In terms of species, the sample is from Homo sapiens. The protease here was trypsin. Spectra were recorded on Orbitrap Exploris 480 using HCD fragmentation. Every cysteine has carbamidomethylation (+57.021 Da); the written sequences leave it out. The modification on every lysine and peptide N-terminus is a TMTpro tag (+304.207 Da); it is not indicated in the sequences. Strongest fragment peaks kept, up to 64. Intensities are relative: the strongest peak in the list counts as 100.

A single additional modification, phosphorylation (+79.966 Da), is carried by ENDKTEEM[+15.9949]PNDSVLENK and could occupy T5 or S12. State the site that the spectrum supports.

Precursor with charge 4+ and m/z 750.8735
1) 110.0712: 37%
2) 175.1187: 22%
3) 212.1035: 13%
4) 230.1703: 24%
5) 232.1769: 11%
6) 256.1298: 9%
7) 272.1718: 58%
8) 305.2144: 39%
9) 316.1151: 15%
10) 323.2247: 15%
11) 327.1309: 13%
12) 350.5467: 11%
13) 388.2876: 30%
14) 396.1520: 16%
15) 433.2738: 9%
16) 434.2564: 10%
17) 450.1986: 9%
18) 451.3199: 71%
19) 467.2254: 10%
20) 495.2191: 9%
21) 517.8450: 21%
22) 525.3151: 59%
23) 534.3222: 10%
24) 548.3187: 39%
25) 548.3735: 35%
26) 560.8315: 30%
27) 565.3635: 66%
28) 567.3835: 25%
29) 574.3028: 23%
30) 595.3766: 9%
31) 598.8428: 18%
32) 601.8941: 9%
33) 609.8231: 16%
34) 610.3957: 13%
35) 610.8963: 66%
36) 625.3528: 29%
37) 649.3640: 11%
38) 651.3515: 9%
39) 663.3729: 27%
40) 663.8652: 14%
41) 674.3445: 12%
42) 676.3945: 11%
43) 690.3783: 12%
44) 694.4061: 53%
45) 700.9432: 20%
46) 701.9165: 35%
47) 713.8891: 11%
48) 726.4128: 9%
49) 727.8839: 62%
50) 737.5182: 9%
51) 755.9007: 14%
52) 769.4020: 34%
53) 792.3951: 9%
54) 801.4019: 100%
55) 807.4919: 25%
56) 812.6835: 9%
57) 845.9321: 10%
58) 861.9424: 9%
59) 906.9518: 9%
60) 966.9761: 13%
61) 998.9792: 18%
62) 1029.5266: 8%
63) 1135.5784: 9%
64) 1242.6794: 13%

ENDKTEEM[+15.9949]PNDS[+79.9663]VLENK, with S12 as the site. The ions b5++ at 598.8428, b7++ at 727.8839 and b8++ at 801.4019 fit S12 and not T5.

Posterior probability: 99%
What each peak is: cleaved tag = 305.2144; int PND = 327.1309; b1+ = 434.2564; y1+ = 451.3199; b4++ = 548.3187; y2+ = 565.3635; b5++ = 598.8428; y9-H3PO4++ = 651.3515; y3-H2O+ = 676.3945; y3+ = 694.4061; b7++ = 727.8839; b8-H2O++ = 792.3951; b8++ = 801.4019; y4+ = 807.4919; b10++ = 906.9518; b12-H3PO4++ = 998.9792